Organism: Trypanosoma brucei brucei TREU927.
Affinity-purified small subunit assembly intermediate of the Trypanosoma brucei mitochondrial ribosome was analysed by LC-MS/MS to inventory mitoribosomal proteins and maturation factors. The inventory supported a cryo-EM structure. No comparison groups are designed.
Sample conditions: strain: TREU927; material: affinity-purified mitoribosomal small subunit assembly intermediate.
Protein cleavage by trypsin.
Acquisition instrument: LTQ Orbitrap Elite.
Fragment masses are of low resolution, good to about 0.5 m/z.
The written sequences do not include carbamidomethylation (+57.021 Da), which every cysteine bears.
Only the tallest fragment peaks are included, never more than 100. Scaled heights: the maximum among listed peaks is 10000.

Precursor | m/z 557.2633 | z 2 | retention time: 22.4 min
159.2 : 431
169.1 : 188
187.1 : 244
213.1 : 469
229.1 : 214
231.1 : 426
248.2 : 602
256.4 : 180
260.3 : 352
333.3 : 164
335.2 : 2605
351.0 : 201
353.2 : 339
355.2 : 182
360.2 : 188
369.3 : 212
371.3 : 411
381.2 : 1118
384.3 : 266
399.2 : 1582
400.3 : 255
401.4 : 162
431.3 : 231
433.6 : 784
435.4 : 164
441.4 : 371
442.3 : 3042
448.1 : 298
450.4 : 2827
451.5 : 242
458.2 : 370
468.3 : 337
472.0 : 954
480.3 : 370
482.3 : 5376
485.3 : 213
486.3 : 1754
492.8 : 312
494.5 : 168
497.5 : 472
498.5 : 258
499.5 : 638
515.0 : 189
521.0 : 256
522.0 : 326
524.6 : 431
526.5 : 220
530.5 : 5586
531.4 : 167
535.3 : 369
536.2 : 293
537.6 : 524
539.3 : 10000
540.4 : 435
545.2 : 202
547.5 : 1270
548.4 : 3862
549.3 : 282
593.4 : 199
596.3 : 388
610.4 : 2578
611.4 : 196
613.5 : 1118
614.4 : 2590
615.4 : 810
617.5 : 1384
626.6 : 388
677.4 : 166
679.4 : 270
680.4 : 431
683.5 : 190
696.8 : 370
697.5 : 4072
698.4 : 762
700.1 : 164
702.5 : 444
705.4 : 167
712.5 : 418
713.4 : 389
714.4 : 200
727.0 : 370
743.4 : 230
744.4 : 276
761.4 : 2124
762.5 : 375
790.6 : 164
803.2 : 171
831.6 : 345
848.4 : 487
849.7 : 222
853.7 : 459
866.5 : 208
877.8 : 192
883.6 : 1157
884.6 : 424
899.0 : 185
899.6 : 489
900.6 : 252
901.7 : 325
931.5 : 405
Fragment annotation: {"159.2": "Imm-W", "213.1": "b2-H2O", "231.1": "b2", "248.2": "y2", "335.2": "y3", "399.2": "b3-H2O", "400.3": "b3-H2O isotope", "442.3": "y7++", "482.3": "y4", "486.3": "b4-H2O", "548.4": "parent-H2O++", "610.4": "y5", "611.4": "y5 isotope", "614.4": "b5-H2O", "679.4": "y6-H2O", "680.4": "y6-NH3", "697.5": "y6", "698.4": "y6 isotope", "761.4": "b6-H2O", "848.4": "b7-H2O", "883.6": "y7", "884.6": "y7 isotope"}
Proposed sequence: ETWSQFSTK (near certain, 99%)
Mods: none; Molecular formula: C50H72N12O17; Error: -1.6 ppm; Intensity explained: 44%; Bonds covered: 6 of 8; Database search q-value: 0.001; Organism: Trypanosoma brucei; Neutral mass: 1112.512 Da